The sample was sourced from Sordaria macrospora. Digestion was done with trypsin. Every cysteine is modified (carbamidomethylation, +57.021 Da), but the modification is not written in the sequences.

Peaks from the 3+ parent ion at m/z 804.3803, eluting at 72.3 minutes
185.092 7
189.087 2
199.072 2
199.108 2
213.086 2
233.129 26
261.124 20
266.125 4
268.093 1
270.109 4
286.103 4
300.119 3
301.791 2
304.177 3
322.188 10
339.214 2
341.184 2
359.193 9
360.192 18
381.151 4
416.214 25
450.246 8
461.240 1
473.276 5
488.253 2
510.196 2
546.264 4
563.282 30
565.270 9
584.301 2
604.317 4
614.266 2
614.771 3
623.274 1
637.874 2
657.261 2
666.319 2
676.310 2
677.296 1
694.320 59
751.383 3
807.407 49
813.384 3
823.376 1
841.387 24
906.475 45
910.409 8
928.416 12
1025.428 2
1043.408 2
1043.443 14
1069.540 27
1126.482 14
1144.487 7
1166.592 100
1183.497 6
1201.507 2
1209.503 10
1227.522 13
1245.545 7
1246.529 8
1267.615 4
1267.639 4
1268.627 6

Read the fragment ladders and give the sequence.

The precursor at m/z 804.3803, charge 3+, has a neutral mass of 2410.119 Da.

y ladder, starting at 19.018 for water plus a proton, read from the C-terminus:
y? 359.193: +340.175 = an unresolved gap
y? 416.214: +57.021 = G
y? 563.282: +147.068 = F
y? 807.407: +244.125 = possibly F + P, or L/I + M
y? 906.475: +99.068 = V
y? 1069.540: +163.065 = Y
y? 1166.592: +97.052 = P
y? 1267.639: +101.047 = T
Going from the last y ion to the whole peptide (MH+): 1143.49 = an unresolved gap

The b-ion series, read from the N-terminus, with a start of 1.007 (one proton):
b? 322.188: +321.181 = an unresolved gap
b? 450.246: +128.058 = Q
b? 565.270: +115.024 = D
b? 694.320: +129.050 = E
b? 841.387: +147.067 = F
b? 928.416: +87.029 = S
b? 1043.443: +115.027 = a mass that would fit D
b? 1144.487: +101.044 = T
b? 1245.545: +101.058 = T

What the steps support is [321.181]QDEFS[115.027]TTPYV[244.125]FG[340.175]; they leave the rest open.

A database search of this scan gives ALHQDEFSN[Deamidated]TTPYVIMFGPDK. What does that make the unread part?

321.181 Da is ALH, whose residues add up to 321.180.
115.027 Da is N[Deamidated], whose residues add up to 115.027.
244.125 Da is IM, whose residues add up to 244.125.
340.175 Da is PDK, whose residues add up to 340.175.
Peptide mass: 2410.115 Da (calculated).

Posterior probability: 99%
Labelled peaks:
internal PD-CO: 185.092
internal TP: 199.108
internal PD: 213.086
internal PY-CO: 233.129
internal PY: 261.124
internal HQ: 266.125
internal GPD: 270.109
b3-H2O: 304.177
b3: 322.188
y3-H2O: 341.184
y3: 359.193
internal PYV: 360.192
internal HQD: 381.151
y4: 416.214
b4: 450.246
internal TPYV: 461.240
internal PYVI: 473.276
internal HQDE: 510.196
y5: 563.282
b5: 565.270
internal PYVIM: 604.317
b11-H2O++: 614.266
b11++: 623.274
a6: 666.319
b6-H2O: 676.310
b6-NH3: 677.296
b6: 694.320
internal PYVIMF: 751.383
y7: 807.407
a7: 813.384
b7-H2O: 823.376
b7: 841.387
y8: 906.475
b8-H2O: 910.409
b8: 928.416
b9-H2O: 1025.428
b9: 1043.443
y9: 1069.540
b10-H2O: 1126.482
b10: 1144.487
y10: 1166.592
b11-H2O: 1227.522
b11: 1245.545
y11: 1267.639